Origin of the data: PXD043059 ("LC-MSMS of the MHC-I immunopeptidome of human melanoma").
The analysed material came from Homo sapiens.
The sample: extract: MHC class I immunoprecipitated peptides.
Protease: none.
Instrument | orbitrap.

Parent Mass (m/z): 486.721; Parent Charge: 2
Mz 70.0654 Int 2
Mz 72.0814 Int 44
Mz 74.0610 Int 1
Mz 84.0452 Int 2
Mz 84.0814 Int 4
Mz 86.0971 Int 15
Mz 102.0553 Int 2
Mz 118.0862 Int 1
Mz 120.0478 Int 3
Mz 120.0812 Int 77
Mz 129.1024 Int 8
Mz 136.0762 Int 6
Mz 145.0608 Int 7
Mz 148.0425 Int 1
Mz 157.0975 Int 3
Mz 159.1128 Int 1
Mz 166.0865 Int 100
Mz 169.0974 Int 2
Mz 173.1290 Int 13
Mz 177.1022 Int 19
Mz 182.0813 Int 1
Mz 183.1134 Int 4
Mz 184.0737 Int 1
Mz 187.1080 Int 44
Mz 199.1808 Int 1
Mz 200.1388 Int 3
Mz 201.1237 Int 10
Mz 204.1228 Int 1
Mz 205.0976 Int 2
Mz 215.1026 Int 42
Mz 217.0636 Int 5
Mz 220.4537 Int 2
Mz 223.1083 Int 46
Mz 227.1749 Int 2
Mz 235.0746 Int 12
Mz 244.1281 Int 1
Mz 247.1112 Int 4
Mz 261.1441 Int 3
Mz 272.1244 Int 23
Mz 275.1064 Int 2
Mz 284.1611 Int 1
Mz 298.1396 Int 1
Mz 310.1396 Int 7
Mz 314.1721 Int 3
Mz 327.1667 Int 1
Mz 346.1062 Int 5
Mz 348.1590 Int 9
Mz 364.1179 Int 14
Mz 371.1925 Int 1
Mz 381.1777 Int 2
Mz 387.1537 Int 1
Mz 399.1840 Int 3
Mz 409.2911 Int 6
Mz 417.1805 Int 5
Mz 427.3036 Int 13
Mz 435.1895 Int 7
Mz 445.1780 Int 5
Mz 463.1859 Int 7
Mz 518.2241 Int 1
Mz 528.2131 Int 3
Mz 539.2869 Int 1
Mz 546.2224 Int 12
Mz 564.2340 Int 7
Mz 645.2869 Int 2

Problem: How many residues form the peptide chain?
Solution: Its length is 9 residues.

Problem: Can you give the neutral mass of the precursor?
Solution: The value is 971.427 Da, the product of (m/z − 1.00728) and 2.

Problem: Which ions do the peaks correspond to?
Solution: y1 = 166.0865; imm F = 120.0812; y2 = 223.1083; int(VS) = 187.1080; imm V = 72.0814; int(M[Oxidation]SE) = 364.1179; a2 = 173.1290; int(M[Oxidation]S) = 235.0746; b5-H2O = 546.2224; b2 = 201.1237; b3 = 348.1590; b5 = 564.2340; int(SG) = 145.0608; y3 = 310.1396; b4 = 435.1895; int(VM[Oxidation]SE) = 463.1859; int(M[Oxidation]SE-H2O) = 346.1062; b4-H2O = 417.1805; int(M[Oxidation]S-H2O) = 217.0636; int(VM[Oxidation]) = 247.1112; b2-H2O = 183.1134; y2-H2O = 205.0976; int(VS-H2O) = 169.0974; imm E = 102.0553; b6-H2O = 645.2869; imm E-H2O = 84.0452; b3-CH4SO = 284.1611; b4-CH4SO = 371.1925; a1 = 74.0610; int(VSG) = 244.1281; int(VS-CO) = 159.1128

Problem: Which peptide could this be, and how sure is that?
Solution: TVM[Oxidation]SEVSGF [very high]